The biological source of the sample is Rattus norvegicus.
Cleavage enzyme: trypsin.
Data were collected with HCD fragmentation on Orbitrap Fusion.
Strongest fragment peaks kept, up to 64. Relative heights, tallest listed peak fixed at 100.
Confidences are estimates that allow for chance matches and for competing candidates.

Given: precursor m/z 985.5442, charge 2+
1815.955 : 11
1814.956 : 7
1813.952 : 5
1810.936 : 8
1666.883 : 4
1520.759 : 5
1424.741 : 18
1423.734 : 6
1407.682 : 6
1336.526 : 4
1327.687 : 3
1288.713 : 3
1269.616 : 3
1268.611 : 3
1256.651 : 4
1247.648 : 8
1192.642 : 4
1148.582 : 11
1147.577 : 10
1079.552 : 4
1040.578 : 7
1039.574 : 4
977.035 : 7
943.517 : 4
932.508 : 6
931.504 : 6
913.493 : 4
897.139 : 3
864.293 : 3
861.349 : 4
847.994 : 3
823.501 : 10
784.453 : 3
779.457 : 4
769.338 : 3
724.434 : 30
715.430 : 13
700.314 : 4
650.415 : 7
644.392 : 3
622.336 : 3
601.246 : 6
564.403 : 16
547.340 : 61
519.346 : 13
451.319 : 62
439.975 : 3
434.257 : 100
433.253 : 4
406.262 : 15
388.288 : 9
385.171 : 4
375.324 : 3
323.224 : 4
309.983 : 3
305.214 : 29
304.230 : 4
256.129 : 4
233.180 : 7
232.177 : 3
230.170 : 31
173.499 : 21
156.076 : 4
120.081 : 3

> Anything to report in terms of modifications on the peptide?
Yes. To be listed: a TMTpro tag on the N-terminus, carbamidomethylation on C10 and a TMTpro tag on K12.

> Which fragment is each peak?
y1 +K[TMTpro] 451.32, y2 +I 564.40, y3 +C[Carbamidomethyl] 724.43, y4 +V 823.50, y6 +SE 1039.57, y10 1423.73, b1 +[TMTpro]-E 434.26, b2 +L 547.34, b3 +P 644.39, b4 +A 715.43, b6 +SE 931.50, b8 +SE 1147.58, b5-H2O 784.45, b6-H2O 913.49, a1 406.26, a2 519.35, precursor-NH3^2 977.04, PAS internal 256.13, PASE internal 385.17, PASESE internal 601.25, cleaved tag 305.21, b6 iso1 932.51, b8 iso1 1148.58

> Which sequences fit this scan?
1. [TMTpro]-ELPASESEVC[Carbamidomethyl]IK[TMTpro] (prob. 99%)

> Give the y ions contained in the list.
y1, y2, y3, y4, y6 and y10.